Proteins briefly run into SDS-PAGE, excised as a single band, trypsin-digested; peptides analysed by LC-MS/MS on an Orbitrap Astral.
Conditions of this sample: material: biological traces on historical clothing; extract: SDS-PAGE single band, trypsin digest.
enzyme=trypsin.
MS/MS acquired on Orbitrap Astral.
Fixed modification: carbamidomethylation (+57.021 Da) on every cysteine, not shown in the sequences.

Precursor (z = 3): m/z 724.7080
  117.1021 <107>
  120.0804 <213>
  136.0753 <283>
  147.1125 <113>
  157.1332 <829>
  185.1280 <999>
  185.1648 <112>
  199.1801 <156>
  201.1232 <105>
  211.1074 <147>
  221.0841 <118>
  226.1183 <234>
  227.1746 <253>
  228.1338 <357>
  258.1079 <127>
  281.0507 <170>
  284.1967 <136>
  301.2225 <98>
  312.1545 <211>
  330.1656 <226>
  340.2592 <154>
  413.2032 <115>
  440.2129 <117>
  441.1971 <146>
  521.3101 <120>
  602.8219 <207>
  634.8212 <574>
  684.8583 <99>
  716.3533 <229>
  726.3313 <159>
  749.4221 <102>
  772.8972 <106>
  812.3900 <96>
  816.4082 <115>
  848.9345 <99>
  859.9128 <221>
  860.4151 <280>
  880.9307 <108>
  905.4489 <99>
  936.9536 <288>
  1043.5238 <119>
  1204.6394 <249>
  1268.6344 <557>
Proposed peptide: ALVQESIYPQFM[Oxidation]EVVM[Oxidation]KK
Estimated confidence: 99%
Mods: oxidation on M12 and oxidation on M16 | Chemical formula: C98H158N22O29S2 | Calculated mass: 2171.1006 Da | Bonds covered: 11 of 17 | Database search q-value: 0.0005 | Measured neutral mass: 2171.102 Da
Ions assigned:
immonium F	120.0804
immonium Y	136.0753
y1	147.1125
a2	157.1332
b2	185.1280
int SI	201.1232
int PQ	226.1183
int VQ	228.1338
int QE	258.1079
b3	284.1967
int ESI-H2O	312.1545
int ESI	330.1656
y4	521.3101
y10-CH4SO^2	602.8219
y10^2	634.8212
y11^2	716.3533
y6	749.4221
y12^2	772.8972
y13^2	816.4082
y14-CH4SO^2	848.9345
y14^2	880.9307
y8	1043.5238
y10-CH4SO	1204.6394
y10	1268.6344